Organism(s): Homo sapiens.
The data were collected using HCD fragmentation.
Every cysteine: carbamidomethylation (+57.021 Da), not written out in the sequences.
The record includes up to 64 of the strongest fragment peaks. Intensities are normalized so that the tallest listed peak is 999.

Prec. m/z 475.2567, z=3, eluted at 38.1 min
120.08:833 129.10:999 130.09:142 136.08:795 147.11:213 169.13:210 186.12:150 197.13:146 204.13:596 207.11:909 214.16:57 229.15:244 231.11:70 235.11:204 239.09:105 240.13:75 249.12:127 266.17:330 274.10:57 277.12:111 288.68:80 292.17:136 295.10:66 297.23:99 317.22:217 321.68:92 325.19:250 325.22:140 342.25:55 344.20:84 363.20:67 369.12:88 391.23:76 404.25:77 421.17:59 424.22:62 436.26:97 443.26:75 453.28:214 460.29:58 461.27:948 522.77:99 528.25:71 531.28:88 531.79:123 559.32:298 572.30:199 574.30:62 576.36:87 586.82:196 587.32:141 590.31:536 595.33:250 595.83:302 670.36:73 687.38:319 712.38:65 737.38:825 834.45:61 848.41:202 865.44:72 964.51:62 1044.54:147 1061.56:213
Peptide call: AYKPVQFEGSLGK
Match confidence: 99%
Next best: none found
Molecular formula: C66H102N16O19; Theoretical neutral mass: 1422.7507 Da; Error: -1.7 ppm; Intensity explained: 84%; Cleavages seen: 11 of 12; Protein match: Protein PAT1 homolog 1 (PATL1, Q86TB9); Residues: 472-484; Residues the ladder does not order: A1-Y2
Explained peaks:
imm(F)	120.08
y1-H2O	129.10
y1-NH3	130.09
imm(Y)	136.08
y1	147.11
internal PV-CO	169.13
y2-H2O	186.12
internal PV	197.13
y2	204.13
a2	207.11
b2	235.11
internal FE-CO	249.12
internal EGS	274.10
internal FE	277.12
internal YK	292.17
y3	317.22
internal PVQ	325.19
internal KPV	325.22
b6(2+)	344.20
b3	363.20
y4	404.25
internal FEGS	421.17
y8-H2O(2+)	424.22
y5-H2O	443.26
internal KPVQ	453.28
y5	461.27
y10-NH3(2+)	522.77
b5	559.32
y6-H2O	572.30
y11-NH3(2+)	586.82
y6	590.31
y11(2+)	595.33
y11(2+) iso1	595.83
b6	687.38
p(2+)	712.38
y7	737.38
b7	834.45
y8-NH3	848.41
y8	865.44
y9	964.51
y10-NH3	1044.54
y10	1061.56